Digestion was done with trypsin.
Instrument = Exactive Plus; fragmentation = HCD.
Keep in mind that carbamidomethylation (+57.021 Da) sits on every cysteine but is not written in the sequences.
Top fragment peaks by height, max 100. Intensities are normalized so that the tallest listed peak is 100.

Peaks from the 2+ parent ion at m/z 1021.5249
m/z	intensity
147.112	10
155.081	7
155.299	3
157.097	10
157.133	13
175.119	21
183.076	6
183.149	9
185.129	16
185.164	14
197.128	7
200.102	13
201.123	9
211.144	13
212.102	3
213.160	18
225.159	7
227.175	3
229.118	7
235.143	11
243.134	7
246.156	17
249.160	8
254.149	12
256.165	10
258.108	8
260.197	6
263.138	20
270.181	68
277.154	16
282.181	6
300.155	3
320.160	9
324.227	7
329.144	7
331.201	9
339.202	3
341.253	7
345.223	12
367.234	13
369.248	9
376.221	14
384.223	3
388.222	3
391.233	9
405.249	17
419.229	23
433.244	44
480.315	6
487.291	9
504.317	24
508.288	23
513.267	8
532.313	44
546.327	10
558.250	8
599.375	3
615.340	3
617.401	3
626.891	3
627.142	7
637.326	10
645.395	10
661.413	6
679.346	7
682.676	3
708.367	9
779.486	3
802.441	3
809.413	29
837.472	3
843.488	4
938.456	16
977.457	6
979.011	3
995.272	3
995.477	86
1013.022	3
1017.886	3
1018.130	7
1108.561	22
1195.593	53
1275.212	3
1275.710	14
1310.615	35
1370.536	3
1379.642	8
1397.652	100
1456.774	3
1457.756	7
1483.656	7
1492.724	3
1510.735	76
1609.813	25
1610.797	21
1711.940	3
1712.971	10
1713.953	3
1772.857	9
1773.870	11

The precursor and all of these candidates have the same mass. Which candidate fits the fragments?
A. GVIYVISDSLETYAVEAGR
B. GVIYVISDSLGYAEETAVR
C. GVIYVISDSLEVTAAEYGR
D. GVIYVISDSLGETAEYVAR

D fits best. Totals of matched b and y ions: 14 for A, 16 for B, 14 for C and 21 for D.

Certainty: almost certain
Fragment annotation: b2 = 157.10 | y1 = 175.12 | int VI-CO = 185.16 | int IS = 201.12 | int VI = 213.16 | int YV-CO = 235.14 | y2 = 246.16 | int IY-CO = 249.16 | int YV = 263.14 | b3 = 270.18 | int IY = 277.15 | int LGE = 300.16 | y3 = 345.22 | int VIY = 376.22 | a4 = 405.25 | b4 = 433.24 | a5 = 504.32 | y4 = 508.29 | b5 = 532.31 | a6 = 617.40 | y5 = 637.33 | b6 = 645.40 | y6 = 708.37 | y7 = 809.41 | y8 = 938.46 | y9 = 995.48 | y10 = 1108.56 | y11 = 1195.59 | y12 = 1310.62 | y13-H2O = 1379.64 | y13 = 1397.65 | y14-H2O = 1492.72 | y14 = 1510.74 | y15 = 1609.81 | y16 = 1772.86 | y16 13C = 1773.87